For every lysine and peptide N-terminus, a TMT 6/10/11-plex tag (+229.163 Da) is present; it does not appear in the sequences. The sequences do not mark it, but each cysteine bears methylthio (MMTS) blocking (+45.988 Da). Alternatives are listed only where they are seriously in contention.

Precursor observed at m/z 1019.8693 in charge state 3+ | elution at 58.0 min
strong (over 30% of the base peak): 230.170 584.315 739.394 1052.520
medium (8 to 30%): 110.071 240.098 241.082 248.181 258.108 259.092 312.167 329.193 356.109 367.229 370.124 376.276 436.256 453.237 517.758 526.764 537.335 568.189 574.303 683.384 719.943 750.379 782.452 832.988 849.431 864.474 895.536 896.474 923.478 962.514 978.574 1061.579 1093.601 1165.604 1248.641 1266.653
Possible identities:
* HGLSDPSEITPPIQAQDM(ox)IVVPSAPGR (very likely, 90%)
Chemical formula: C130[13C]4H218N35[15N]O43S
Theoretical neutral mass: 3056.5804 Da
Mass error: +1.9 ppm
Matched intensity: 75%
Backbone bonds with an ion: 12 of 26
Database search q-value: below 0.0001
Source protein: Myomesin 2 (Myom2, Q14BI5)
Precursor neutral mass: 3056.586 Da
Peak annotations:
| m/z | ion |
|---|---|
| 110.071 | immonium H |
| 230.170 | cleaved tag |
| 312.167 | y3-NH3 |
| 329.193 | y3 |
| 367.229 | b1 |
| 436.256 | int. PPIQ |
| 453.237 | b7-H2O²⁺ |
| 517.758 | b8-H2O²⁺ |
| 526.764 | b8²⁺ |
| 537.335 | b3 |
| 574.303 | b9-H2O²⁺ |
| 584.315 | y6 |
| 683.384 | y7 |
| 739.394 | b5 |
| 782.452 | y8 |
| 864.474 | y17-CH4SO²⁺ |
| 895.536 | y9 |
| 896.474 | y17²⁺ |
| 923.478 | b7 |
| 978.574 | y10-CH4SO |
| 1052.520 | b8 |
| 1093.601 | y11-CH4SO |
| 1165.604 | b9 |
| 1248.641 | b10-H2O |
| 1266.653 | b10 |

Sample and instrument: Taxon: Mus musculus. Recorded for this sample: strain: C57BL/6J; material: quadriceps muscle; extract: TiO2 phosphopeptide enrichment (acetyl-lysine flow-through); sex: male; mixed groups: young, aged, aged + Corylin, pooled reference. Protein digestion was performed with trypsin. Acquisition instrument: Orbitrap Fusion Lumos.